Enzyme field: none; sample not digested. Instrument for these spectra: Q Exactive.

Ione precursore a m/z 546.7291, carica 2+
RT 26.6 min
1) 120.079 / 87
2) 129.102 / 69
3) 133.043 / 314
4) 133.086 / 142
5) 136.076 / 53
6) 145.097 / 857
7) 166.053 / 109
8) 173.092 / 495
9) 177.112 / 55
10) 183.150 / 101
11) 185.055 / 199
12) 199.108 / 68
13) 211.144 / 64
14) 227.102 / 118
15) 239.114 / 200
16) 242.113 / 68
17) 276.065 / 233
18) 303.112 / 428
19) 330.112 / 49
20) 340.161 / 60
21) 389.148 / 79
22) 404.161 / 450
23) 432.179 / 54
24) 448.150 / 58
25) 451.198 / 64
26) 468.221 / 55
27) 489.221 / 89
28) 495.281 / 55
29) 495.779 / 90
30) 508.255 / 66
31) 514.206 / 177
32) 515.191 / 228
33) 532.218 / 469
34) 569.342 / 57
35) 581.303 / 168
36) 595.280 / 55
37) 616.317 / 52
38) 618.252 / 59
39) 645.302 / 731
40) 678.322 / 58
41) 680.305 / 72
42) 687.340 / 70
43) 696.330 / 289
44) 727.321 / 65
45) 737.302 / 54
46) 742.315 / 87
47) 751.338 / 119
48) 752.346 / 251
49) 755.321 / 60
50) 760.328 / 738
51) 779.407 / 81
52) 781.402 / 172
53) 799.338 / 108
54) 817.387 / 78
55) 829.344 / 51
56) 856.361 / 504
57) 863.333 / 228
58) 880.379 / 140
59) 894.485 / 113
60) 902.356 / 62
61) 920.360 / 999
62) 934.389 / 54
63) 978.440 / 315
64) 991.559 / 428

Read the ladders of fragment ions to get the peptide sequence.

The neutral mass of the precursor (m/z 546.7291, 2+) is 1091.444 Da.

y series, C-terminal end first, starting from the mass of water plus a proton (19.018):
y1 166.053: +147.035 = M(+15.99)
y2 303.112: +137.059 = H
y3 404.161: +101.049 = T
y4 532.218: +128.057 = Q
y5 645.302: +113.084 = L/I
y6 760.328: +115.026 = D
y7 863.333: +103.005 = C
Intact peptide (MH+) less the final y ion: 229.12 = a gap (could be Q + T, in either order)

Combined: (229.12 Da)CDLQTHM[+15.9949]. These steps give only the mass of each gap. I and L are not distinguished.

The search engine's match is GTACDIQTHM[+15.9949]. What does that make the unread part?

229.12: GTA, 229.106 by calculation
Calculated mass 1091.438 Da; observed 1091.444 Da.

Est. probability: 99%
Identified fragments:
ion	m/z
y1	166.053
y2-CH4SO	239.114
y2	303.112
y3-CH4SO	340.161
y3	404.161
y7(2+)	432.179
b5	448.150
y4-CH4SO	468.221
y4-H2O	514.206
y4-NH3	515.191
y4	532.218
y5-CH4SO	581.303
y5	645.302
y6-CH4SO	696.330
y6-H2O	742.315
y6	760.328
y7-CH4SO	799.338
y7	863.333